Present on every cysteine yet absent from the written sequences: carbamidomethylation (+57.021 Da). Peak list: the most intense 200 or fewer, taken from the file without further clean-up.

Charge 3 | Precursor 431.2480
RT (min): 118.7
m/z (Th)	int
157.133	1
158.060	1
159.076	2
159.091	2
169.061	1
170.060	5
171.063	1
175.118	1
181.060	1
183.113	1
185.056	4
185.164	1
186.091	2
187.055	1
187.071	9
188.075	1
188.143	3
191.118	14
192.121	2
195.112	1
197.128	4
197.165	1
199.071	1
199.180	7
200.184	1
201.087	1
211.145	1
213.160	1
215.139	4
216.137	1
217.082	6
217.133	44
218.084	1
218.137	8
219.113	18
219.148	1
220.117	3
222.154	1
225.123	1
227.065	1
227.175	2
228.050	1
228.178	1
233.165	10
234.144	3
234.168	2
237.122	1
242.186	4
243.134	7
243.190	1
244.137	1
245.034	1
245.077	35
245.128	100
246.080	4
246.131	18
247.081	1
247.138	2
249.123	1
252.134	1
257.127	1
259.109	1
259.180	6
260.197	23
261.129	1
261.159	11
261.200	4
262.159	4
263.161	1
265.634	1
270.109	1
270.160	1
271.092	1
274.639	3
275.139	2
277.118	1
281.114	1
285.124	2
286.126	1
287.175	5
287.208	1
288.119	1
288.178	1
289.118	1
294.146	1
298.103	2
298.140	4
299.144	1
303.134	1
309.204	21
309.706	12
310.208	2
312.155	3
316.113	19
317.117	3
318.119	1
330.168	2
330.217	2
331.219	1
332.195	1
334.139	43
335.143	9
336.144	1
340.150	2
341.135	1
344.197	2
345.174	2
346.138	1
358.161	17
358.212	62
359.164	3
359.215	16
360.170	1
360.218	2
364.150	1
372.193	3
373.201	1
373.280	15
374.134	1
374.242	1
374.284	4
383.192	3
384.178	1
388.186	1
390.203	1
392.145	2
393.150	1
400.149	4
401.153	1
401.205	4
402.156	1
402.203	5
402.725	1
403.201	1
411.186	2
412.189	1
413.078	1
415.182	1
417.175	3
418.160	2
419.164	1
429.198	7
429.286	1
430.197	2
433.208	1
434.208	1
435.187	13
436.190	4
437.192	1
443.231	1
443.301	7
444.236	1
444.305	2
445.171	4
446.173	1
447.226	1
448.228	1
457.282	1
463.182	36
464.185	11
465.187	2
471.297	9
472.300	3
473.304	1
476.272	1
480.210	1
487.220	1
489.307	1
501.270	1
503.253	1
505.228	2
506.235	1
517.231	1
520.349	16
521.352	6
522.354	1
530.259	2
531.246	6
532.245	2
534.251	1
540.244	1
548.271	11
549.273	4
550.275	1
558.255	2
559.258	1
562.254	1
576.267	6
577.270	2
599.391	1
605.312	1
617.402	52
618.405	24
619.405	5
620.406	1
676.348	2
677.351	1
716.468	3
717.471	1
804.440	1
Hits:
  FADEIVPFIIK, probability 0.99
Modifications: none
Molecular formula: C64H98N12O16
Error: -0.2 ppm
Bond coverage: 8 of 10
Order not fixed by the main ion series: F1-A2, I10-K11
Fragment matches: 260.197 y2; 373.280 y3; 520.349 y4; 617.402 y5; 309.204 y5 2+; 716.468 y6; 219.113 b2; 334.139 b3; 463.182 b4; 576.267 b5; 242.186 y2-H2O; 445.171 b4-H2O; 558.255 b5-H2O; 191.118 a2; 435.187 a4; 548.271 a5; 298.103 int. ADE-H2O; 316.113 int. ADE; 340.150 int. DEI-H2O; 344.197 int. VPF; 358.161 int. DEI; 358.212 int. PFI; 374.242 int. FII; 429.198 int. ADEI; 457.282 int. IVPF; 471.297 int. PFII; 192.121 a2 iso1; 220.117 b2 iso1; 243.190 y2-H2O iso1; 261.200 y2 iso1; 309.706 y5 2+ iso1; 310.208 y5 2+ iso2; 317.117 int. ADE iso1; 318.119 int. ADE iso2; 335.143 b3 iso1; 336.144 b3 iso2; 359.164 int. DEI iso1; 359.215 int. PFI iso1; 360.170 int. DEI iso2; 360.218 int. PFI iso2; 374.284 y3 iso1; 430.197 int. ADEI iso1; 436.190 a4 iso1; 437.192 a4 iso2; 446.173 b4-H2O iso1; 464.185 b4 iso1; 465.187 b4 iso2; 472.300 int. PFII iso1; 473.304 int. PFII iso2; 521.352 y4 iso1; 522.354 y4 iso2; 549.273 a5 iso1; 550.275 a5 iso2; 559.258 b5-H2O iso1; 577.270 b5 iso1; 618.405 y5 iso1; 619.405 y5 iso2; 620.406 y5 iso3; 717.471 y6 iso1

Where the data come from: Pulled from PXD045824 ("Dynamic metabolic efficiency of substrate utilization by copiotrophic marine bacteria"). The study's record names Alteromonas macleodii and Ruegeria pomeroyi DSS-3. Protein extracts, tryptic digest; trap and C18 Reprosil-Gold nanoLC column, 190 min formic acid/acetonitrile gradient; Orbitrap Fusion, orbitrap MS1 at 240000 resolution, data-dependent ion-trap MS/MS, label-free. Recorded for this sample: strain: DSS-3; material: cells; medium: glucose + acetate. Digest: trypsin. Run on Orbitrap Fusion.